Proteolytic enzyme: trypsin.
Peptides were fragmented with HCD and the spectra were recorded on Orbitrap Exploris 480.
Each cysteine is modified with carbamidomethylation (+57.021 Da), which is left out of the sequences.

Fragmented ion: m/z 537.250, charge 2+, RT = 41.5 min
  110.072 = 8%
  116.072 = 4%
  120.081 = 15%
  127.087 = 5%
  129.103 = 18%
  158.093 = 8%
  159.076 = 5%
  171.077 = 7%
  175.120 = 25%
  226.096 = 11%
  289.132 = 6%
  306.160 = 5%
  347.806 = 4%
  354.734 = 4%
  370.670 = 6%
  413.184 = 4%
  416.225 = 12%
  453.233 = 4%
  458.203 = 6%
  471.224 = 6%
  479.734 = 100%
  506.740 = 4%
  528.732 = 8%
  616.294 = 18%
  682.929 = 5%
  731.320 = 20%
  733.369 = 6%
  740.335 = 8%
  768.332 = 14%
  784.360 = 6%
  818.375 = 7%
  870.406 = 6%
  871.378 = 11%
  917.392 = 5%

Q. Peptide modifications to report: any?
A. None to report.

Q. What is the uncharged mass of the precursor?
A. Applying (m/z − 1.00728) × 2 yields 1072.485 Da.

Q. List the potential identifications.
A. DARDYFMR
ID confidence: firm, 99%

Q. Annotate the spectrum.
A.
imm(F) 120.08
y1-NH3 158.09
a2 159.08
y1 175.12
y2-NH3 289.13
y2 306.16
y3 453.23
b4 458.20
y7-NH3^2+ 471.22
y7^2+ 479.73
prec-NH3^2+ 528.73
y4 616.29
y5 731.32
a6 740.34
b6 768.33

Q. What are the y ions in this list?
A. y1, y2, y3, y4, y5 and y7.